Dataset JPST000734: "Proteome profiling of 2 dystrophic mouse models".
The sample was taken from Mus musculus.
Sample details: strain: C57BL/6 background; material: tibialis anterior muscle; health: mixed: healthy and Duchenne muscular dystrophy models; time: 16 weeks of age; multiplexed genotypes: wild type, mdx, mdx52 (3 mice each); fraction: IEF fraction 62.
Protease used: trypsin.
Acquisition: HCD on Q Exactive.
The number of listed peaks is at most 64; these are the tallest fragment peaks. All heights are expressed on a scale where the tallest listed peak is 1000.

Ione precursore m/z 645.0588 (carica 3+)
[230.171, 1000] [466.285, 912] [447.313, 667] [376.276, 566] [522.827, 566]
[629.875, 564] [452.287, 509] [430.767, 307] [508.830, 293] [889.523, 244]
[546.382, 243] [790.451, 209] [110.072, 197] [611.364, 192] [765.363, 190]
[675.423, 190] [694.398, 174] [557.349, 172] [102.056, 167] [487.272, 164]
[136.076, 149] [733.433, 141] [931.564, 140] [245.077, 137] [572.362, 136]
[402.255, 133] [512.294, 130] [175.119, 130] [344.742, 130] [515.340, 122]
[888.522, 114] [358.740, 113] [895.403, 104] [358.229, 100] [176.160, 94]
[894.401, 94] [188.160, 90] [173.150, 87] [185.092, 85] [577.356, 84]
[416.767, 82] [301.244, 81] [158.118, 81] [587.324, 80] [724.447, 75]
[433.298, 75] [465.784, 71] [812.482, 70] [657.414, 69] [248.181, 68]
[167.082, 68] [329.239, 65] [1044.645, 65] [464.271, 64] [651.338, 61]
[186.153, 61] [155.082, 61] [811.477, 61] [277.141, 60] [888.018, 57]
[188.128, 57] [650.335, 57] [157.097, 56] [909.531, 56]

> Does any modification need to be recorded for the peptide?
Yes: a TMT 6/10/11-plex tag on the N-terminus, a TMT 6/10/11-plex tag on K1 and a TMT 6/10/11-plex tag on K12.

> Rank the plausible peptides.
- (+229.16)-K(+229.16)ESGALVDEVAK(+229.16) (99%)

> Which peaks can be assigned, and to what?
Imm-E at 102.056, tag ion at 230.171, DE internal at 245.077, b2++ at 358.740, y1+ at 376.276, b3++ at 402.255, b4++ at 430.767, y2+ at 447.313, b5++ at 466.285, b6++ at 522.827, y3+ at 546.382, b7++ at 572.362, b8++ at 629.875, y4-H2O+ at 657.414, y4+ at 675.423, b9++ at 694.398, y5+ at 790.451, y6+ at 889.523, b5+ at 931.564, b6+ at 1044.645